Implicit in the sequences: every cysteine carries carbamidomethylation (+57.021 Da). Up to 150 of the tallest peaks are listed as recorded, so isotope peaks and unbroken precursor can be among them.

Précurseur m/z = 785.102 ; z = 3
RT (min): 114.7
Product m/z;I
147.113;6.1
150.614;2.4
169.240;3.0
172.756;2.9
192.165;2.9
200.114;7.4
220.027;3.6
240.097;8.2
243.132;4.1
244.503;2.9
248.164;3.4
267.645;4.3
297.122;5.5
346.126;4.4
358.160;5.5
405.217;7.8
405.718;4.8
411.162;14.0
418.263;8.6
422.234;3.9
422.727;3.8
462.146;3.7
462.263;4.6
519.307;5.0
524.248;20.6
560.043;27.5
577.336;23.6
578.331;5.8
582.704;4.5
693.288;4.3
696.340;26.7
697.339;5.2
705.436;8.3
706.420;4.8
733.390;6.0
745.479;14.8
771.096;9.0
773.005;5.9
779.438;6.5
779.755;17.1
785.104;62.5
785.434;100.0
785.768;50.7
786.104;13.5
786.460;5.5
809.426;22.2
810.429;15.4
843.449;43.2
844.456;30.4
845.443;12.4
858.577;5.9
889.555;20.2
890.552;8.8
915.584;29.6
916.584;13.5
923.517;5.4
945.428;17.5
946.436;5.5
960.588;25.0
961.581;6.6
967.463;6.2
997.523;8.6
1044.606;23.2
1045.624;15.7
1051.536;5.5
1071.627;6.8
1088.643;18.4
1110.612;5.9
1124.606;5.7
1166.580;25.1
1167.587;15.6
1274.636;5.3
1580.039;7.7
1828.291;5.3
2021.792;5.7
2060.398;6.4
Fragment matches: 147.113 y1, 200.114 b1, 358.160 internal-LED, 405.217 b7++, 405.718 b7++ isotope, 577.336 y5, 696.340 b6, 697.339 b6 isotope, 705.436 y6, 785.104 precursor+++, 785.434 precursor+++ isotope, 785.768 precursor+++ 2nd isotope, 786.104 precursor+++ 3rd isotope, 809.426 b7, 810.429 b7 isotope, 889.555 y8, 890.552 y8 isotope, 960.588 y9, 1071.627 y10-NH3, 1088.643 y10, 1166.580 b10, 1167.587 b10 isotope
Top candidate: (carb)-RPEAAQLLEDVQAALKPFSVK
Chance of being right: 99%
PTMs: carbamylation on the N-terminus; Backbone bonds with an ion: 10 of 20; From protein: Cysteine--tRNA ligase, cytoplasmic (CARS1, P49589); Observed mass: 2352.284 Da; Order not shown by the fragments: P2-Q6, L8-D10, A14-L15, P17-V20

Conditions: The sample under study is from Homo sapiens. Sample conditions: strain: NB4; material: cells; medium: RPMI-1640; method: label-free nanoLC-MS/MS, Q Exactive, Top10 HCD. The protein sample was treated with trypsin for digestion. How were the ions fragmented? By HCD.